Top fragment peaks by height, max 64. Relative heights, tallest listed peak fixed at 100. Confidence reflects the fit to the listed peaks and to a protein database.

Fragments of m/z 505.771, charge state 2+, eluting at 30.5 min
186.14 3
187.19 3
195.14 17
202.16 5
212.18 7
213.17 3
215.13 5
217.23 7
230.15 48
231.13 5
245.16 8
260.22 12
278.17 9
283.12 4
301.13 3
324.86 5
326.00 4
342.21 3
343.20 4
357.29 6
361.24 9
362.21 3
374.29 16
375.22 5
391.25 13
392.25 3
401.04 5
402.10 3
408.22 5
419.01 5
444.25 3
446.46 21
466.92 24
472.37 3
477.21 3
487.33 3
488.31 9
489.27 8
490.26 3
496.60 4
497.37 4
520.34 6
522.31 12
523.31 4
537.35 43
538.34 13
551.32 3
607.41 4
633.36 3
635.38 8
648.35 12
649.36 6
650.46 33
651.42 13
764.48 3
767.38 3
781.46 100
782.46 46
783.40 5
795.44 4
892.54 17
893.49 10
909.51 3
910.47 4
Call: TQMIYNLK, confident, 99%
Molecular formula: C45H75N11O13S
Monoisotopic mass: 1009.5267 Da
Explained intensity: 62%
Precursor neutral mass: 1009.527 Da
Order taken from the database: L7-K8
Fragment ions:
mz,ion
260.22,y_2
374.29,y_3
537.35,y_4
650.46,y_5
781.46,y_6
391.25,y_6++
909.51,y_7
230.15,b_2
361.24,b_3
357.29,y_3-NH3
520.34,y_4-NH3
633.36,y_5-NH3
764.48,y_6-NH3
892.54,y_7-NH3
212.18,b_2-H2O
343.20,b_3-H2O
202.16,a_2
375.22,y_3 M+1
538.34,y_4 M+1
651.42,y_5 M+1
782.46,y_6 M+1
893.49,y_7-NH3 M+1

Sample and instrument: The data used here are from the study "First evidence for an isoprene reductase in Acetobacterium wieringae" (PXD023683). Pooled cell aggregates bead-beaten, 30 kDa filter washed, FASP with DTT/iodoacetamide and trypsin; nanoLC C18 30 min gradient, Orbitrap Fusion Lumos positive ESI data-dependent acquisition, label-free. Sample details: organism: enrichment culture (Acetobacterium wieringae and Comamonas sp.); material: cells; medium: H2/bicarbonate minimal medium; treatment: isoprene; time: 10 days. The digesting enzyme was trypsin. Mass spectrometer Orbitrap Fusion Lumos, fragmentation HCD. Fragment masses are of low resolution, good to about 0.5 m/z.